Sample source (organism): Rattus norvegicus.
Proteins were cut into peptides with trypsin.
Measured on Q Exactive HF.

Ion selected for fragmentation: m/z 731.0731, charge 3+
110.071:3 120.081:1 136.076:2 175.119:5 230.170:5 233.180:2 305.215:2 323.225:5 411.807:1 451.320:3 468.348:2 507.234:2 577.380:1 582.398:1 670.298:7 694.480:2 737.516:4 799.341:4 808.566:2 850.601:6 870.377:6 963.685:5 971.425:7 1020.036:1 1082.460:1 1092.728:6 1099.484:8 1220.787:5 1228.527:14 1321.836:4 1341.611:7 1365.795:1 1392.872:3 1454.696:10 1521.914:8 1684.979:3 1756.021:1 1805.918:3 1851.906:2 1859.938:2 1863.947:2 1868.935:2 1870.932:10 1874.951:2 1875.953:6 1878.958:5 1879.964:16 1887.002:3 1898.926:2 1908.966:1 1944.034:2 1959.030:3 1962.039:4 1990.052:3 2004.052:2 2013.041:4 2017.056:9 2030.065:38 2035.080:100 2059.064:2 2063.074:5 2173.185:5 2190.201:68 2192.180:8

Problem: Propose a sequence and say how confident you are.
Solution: [TMTpro]-K[TMTpro]LIEQTAEYAC[Carbamidomethyl]TR (near certain, 99%)

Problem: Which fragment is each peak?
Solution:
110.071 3 unassigned
120.081 1 unassigned
136.076 2 imm(Y)
175.119 5 y1
230.170 5 unassigned
233.180 2 unassigned
305.215 2 whole tag
323.225 5 unassigned
411.807 1 unassigned
451.320 3 unassigned
468.348 2 unassigned
507.234 2 y4
577.380 1 unassigned
582.398 1 unassigned
670.298 7 y5
694.480 2 unassigned
737.516 4 b1
799.341 4 y6
808.566 2 unassigned
850.601 6 b2
870.377 6 y7
963.685 5 b3
971.425 7 y8
1020.036 1 unassigned
1082.460 1 y9-NH3
1092.728 6 b4
1099.484 8 y9
1220.787 5 b5
1228.527 14 y10
1321.836 4 b6
1341.611 7 y11
1365.795 1 unassigned
1392.872 3 b7
1454.696 10 y12
1521.914 8 b8
1684.979 3 b9
1756.021 1 b10
1805.918 3 unassigned
1851.906 2 unassigned
1859.938 2 unassigned
1863.947 2 unassigned
1868.935 2 unassigned
1870.932 10 unassigned
1874.951 2 unassigned
1875.953 6 unassigned
1878.958 5 unassigned
1879.964 16 unassigned
1887.002 3 unassigned
1898.926 2 unassigned
1908.966 1 unassigned
1944.034 2 unassigned
1959.030 3 unassigned
1962.039 4 unassigned
1990.052 3 unassigned
2004.052 2 unassigned
2013.041 4 unassigned
2017.056 9 unassigned
2030.065 38 unassigned
2035.080 100 unassigned
2059.064 2 unassigned
2063.074 5 unassigned
2173.185 5 unassigned
2190.201 68 unassigned
2192.180 8 unassigned